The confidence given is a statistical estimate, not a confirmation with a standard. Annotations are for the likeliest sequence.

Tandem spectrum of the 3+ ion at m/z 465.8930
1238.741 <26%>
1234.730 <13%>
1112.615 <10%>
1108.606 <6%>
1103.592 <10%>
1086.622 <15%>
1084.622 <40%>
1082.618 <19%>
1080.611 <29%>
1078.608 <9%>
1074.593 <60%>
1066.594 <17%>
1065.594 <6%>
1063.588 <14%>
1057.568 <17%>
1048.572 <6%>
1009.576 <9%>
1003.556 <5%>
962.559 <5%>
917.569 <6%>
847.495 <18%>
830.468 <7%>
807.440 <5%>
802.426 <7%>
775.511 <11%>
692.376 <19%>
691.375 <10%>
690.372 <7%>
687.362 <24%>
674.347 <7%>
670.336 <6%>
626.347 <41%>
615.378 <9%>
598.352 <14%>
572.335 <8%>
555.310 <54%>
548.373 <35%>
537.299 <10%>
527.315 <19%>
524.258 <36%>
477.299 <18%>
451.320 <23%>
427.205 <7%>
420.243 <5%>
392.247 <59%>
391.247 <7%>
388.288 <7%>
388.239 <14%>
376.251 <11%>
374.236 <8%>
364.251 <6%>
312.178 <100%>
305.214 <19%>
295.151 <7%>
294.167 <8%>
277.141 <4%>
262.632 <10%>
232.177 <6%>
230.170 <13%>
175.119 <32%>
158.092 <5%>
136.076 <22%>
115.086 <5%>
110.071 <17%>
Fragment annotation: [(175.12, "y1"), (312.18, "y2"), (427.21, "y3"), (524.26, "y4"), (262.63, "y4++"), (392.25, "b1"), (555.31, "b2"), (626.35, "b3"), (158.09, "y1-NH3"), (294.17, "y2-H2O"), (295.15, "y2-NH3"), (537.30, "b2-H2O"), (364.25, "a1"), (527.32, "a2"), (598.35, "a3"), (110.07, "immonium H"), (136.08, "immonium Y"), (305.21, "whole tag")]
Ranked matches:
  (+304.21)-SYAMDPDHR [99%]
Modified residues: a TMTpro tag on the N-terminus
Molecular formula: C53[13C]7H91N15[15N]2O19S
Share of listed intensity explained: 43%
Bond coverage: 7 of 8
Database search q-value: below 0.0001
Protein match: AP-3 complex subunit beta-1 (Ap3b1, Q9Z1T1)
Organism: Mus musculus
Precursor neutral mass: 1394.657 Da
Stretches of unproven order: M4-D5

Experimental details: The sample was obtained from Mus musculus. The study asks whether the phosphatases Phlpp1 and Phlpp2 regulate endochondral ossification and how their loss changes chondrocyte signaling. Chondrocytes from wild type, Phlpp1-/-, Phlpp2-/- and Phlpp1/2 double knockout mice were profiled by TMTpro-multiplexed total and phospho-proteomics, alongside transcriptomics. Sample details: material: chondrocytes; extract: total protein (unenriched); fraction: 06. Proteolysis was carried out with trypsin. For these measurements the instrument was Orbitrap Fusion Lumos.